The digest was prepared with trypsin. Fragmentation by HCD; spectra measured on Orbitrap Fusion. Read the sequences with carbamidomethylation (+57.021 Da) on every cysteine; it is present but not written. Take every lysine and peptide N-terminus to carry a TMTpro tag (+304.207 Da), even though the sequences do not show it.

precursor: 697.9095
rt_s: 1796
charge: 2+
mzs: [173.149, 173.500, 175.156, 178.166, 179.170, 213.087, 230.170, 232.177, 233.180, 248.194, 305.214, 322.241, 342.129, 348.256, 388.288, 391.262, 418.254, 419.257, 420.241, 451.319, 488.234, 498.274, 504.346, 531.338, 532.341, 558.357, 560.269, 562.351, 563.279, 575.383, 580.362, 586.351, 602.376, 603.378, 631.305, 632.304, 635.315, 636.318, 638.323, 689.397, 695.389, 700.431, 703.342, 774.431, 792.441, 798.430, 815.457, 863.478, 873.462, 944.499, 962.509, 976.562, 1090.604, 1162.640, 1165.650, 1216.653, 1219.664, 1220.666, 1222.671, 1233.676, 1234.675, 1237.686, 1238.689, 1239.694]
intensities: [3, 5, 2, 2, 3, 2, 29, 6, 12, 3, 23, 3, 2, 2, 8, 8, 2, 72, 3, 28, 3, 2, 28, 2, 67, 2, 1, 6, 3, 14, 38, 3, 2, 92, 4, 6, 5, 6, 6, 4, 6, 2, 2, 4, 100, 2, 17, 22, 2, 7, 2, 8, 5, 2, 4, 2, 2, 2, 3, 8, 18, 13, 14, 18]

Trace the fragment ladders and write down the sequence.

The precursor ion (m/z 697.9095, charge 2+) has a neutral mass of 1393.804 Da.

Beginning at water plus a proton (19.018), read the y ions from the C-terminus:
y1 451.319: +432.301 = K(+304.21)
y2 580.362: +129.043 = E
y3 695.389: +115.027 = D
y4 792.441: +97.052 = P
y5 863.478: +71.037 = A
y6 976.562: +113.084 = L/I
MH+ exceeds the last y ion by 418.25, corresponding to N with the terminal +304.21

The b ladder begins at 1.007 (a proton) and is read from the N-terminus:
b1 419.257: +418.250 = N with the terminal +304.21
b2 532.341: +113.084 = L/I
b3 603.378: +71.037 = A
b4 700.431: +97.053 = P
b5 815.457: +115.026 = D
b6 944.499: +129.042 = E
Interval from the last b ion to the full peptide (MH+ less H2O): 432.30 = K(+304.21)

Match = NLAPDEK, mass (calc.) = 1393.806 Da. Caveat: nothing in these steps tells L from I.

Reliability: 99%
Ions assigned: int. PD 213.09, tag ion 305.21, int. PDE 342.13, a1 391.26, b1 419.26, y1 451.32, a2 504.35, b2 532.34, y2-H2O 562.35, a3 575.38, y2 580.36, b3-NH3 586.35, b3 603.38, parent-NH3^2 689.40, y3 695.39, b4 700.43, y4-H2O 774.43, y4 792.44, b5-NH3 798.43, b5 815.46, y5 863.48, b6 944.50, y6 976.56